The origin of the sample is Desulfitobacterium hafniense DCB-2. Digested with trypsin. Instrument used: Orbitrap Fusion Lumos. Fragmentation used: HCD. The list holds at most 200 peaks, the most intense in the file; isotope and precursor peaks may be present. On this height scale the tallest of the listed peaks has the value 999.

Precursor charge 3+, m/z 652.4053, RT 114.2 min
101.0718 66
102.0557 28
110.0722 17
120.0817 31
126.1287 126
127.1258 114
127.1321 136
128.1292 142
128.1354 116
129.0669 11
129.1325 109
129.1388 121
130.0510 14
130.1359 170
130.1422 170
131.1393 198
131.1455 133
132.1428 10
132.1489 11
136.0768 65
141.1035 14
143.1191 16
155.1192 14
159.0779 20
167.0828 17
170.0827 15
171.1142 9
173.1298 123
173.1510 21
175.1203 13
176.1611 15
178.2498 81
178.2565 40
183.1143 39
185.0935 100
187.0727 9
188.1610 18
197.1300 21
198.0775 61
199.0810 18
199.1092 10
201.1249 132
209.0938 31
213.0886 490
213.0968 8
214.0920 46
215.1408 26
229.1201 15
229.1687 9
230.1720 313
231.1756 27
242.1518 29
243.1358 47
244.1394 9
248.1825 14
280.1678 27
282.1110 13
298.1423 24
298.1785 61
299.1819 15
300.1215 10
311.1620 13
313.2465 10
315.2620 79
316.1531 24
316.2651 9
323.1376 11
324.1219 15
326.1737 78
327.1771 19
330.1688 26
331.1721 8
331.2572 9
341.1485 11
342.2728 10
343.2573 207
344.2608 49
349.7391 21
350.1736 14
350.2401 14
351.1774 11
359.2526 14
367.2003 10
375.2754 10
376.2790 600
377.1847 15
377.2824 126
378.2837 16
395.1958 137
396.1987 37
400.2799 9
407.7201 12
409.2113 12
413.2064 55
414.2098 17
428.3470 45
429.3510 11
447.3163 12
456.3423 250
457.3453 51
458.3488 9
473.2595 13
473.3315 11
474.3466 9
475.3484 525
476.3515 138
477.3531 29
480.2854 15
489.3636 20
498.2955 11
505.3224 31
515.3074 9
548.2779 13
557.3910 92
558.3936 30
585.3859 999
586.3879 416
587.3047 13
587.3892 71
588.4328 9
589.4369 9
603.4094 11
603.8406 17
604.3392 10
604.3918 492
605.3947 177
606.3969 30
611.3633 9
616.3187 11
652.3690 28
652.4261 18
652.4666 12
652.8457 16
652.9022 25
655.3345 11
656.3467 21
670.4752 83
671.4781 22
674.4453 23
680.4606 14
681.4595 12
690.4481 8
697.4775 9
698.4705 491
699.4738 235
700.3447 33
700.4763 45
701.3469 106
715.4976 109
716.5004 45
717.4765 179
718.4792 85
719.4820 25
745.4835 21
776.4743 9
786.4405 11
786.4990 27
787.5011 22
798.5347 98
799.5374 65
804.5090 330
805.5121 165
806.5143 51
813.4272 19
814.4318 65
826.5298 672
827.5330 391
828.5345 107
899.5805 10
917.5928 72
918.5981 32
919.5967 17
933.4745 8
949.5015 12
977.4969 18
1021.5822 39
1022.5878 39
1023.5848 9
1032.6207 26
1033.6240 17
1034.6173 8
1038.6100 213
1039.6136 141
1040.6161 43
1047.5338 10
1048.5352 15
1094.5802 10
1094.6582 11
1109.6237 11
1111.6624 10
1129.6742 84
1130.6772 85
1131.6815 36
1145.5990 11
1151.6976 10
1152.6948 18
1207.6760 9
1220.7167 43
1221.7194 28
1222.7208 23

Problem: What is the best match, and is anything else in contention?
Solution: (tmt)-LIEIQPDISLEVK(tmt) - secure

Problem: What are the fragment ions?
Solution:
m/z 376.2790: y1
m/z 475.3484: y2
m/z 604.3918: y3
m/z 717.4765: y4
m/z 804.5090: y5
m/z 917.5928: y6
m/z 1032.6207: y7
m/z 1129.6742: y8
m/z 343.2573: b1
m/z 456.3423: b2
m/z 585.3859: b3
m/z 698.4705: b4
m/z 826.5298: b5
m/z 1038.6100: b7
m/z 1151.6976: b8
m/z 359.2526: y1-NH3
m/z 786.4990: y5-H2O
m/z 899.5805: y6-H2O
m/z 1111.6624: y8-H2O
m/z 680.4606: b4-H2O
m/z 1021.5822: b7-NH3
m/z 1220.7167: b9-H2O
m/z 315.2620: a1
m/z 428.3470: a2
m/z 557.3910: a3
m/z 670.4752: a4
m/z 798.5347: a5
m/z 173.1298: int. IS-CO
m/z 183.1143: int. IS-H2O
m/z 185.0935: int. PD-CO
m/z 201.1249: int. IS
m/z 213.0886: int. PD
m/z 215.1408: int. IE-CO
m/z 229.1201: int. DI
m/z 242.1518: int. IQ
m/z 243.1358: int. IE
m/z 298.1423: int. DIS-H2O
m/z 316.1531: int. DIS
m/z 326.1737: int. PDI
m/z 330.1688: int. SLE
m/z 341.1485: int. QPD
m/z 413.2064: int. PDIS
m/z 655.3345: int. PDISLE
m/z 101.0718: Q immonium
m/z 102.0557: E immonium
m/z 230.1720: cleaved tag
m/z 126.1287: reporter
m/z 127.1258: reporter
m/z 127.1321: reporter
m/z 128.1292: reporter
m/z 128.1354: reporter
m/z 129.1325: reporter
m/z 129.1388: reporter
m/z 130.1359: reporter
m/z 130.1422: reporter
m/z 131.1393: reporter
m/z 131.1455: reporter
m/z 132.1428: reporter isotope
m/z 132.1489: reporter isotope
m/z 214.0920: int. PD isotope
m/z 231.1756: cleaved tag isotope
m/z 244.1394: int. IE isotope
m/z 316.2651: a1 isotope
m/z 327.1771: int. PDI isotope
m/z 331.1721: int. SLE isotope
m/z 344.2608: b1 isotope
m/z 377.2824: y1 isotope
m/z 378.2837: y1 2nd isotope
m/z 414.2098: int. PDIS isotope
m/z 429.3510: a2 isotope
m/z 457.3453: b2 isotope
m/z 458.3488: b2 2nd isotope
m/z 476.3515: y2 isotope
m/z 477.3531: y2 2nd isotope
m/z 558.3936: a3 isotope
m/z 586.3879: b3 isotope
m/z 587.3892: b3 2nd isotope
m/z 605.3947: y3 isotope
m/z 606.3969: y3 2nd isotope
m/z 671.4781: a4 isotope
m/z 681.4595: b4-H2O isotope
m/z 699.4738: b4 isotope
m/z 700.4763: b4 2nd isotope
m/z 718.4792: y4 isotope
m/z 719.4820: y4 2nd isotope
m/z 787.5011: y5-H2O isotope
m/z 799.5374: a5 isotope
m/z 805.5121: y5 isotope
m/z 806.5143: y5 2nd isotope
m/z 827.5330: b5 isotope
m/z 828.5345: b5 2nd isotope
m/z 918.5981: y6 isotope
m/z 919.5967: y6 2nd isotope
m/z 1022.5878: b7-NH3 isotope
m/z 1023.5848: b7-NH3 2nd isotope
m/z 1033.6240: y7 isotope
m/z 1039.6136: b7 isotope
m/z 1040.6161: b7 2nd isotope
m/z 1130.6772: y8 isotope
m/z 1131.6815: y8 2nd isotope
m/z 1221.7194: b9-H2O isotope
m/z 1222.7208: b9-H2O 2nd isotope

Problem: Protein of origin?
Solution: DUF3137 domain-containing protein (Dhaf_0676, B8FVV5), residues 131 to 143.

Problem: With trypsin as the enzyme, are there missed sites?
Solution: Count: 0.